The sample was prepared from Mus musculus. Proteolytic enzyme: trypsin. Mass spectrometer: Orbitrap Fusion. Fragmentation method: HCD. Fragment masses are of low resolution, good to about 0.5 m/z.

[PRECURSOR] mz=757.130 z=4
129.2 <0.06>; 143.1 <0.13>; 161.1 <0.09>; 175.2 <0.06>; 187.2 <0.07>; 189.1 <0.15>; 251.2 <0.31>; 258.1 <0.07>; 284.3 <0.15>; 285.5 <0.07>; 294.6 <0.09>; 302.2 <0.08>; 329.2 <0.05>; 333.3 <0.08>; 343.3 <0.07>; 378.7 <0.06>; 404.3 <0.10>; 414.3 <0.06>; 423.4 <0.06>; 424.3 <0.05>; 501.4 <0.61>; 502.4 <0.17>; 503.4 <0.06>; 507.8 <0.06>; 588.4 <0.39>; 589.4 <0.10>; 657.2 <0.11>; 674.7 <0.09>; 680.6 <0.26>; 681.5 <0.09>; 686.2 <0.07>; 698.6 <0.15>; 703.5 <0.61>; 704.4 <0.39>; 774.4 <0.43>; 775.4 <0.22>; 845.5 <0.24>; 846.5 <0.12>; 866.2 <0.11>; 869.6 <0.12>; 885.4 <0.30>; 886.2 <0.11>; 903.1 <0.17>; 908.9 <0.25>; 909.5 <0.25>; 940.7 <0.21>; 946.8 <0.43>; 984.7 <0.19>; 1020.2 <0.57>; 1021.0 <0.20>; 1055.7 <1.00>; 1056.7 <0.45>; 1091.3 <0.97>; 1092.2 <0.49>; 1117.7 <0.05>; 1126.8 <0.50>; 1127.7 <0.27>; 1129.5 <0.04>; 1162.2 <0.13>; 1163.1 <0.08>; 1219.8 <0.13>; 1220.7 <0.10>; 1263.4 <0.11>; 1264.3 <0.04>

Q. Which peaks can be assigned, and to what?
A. y1 at 175.2, y3 at 333.3, y4 at 404.3, y5 at 501.4, y5++ at 251.2, y6 at 588.4, y6++ at 294.6, y7 at 703.5, y8 at 774.4, y9 at 845.5, y9++ at 423.4, y13 at 1129.5, y15++ at 698.6, y27+++ at 885.4, y28+++ at 908.9, y29+++ at 946.8, b2 at 189.1, b3 at 302.2, b4++ at 187.2, b19++ at 984.7, b20++ at 1020.2, b20+++ at 680.6, b21++ at 1055.7, b22++ at 1091.3, b23++ at 1126.8, b24++ at 1162.2, b25++ at 1219.8, b26++ at 1263.4, y2-H2O at 258.1, b3-H2O at 284.3, b23-H2O++ at 1117.7, a2 at 161.1, y5 isotope at 502.4, y6 isotope at 589.4, y8 isotope at 775.4, y9 isotope at 846.5

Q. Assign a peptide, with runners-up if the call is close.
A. TSLASLRSEQSNGSVLHEAAAAAADSPAGTR, 0.99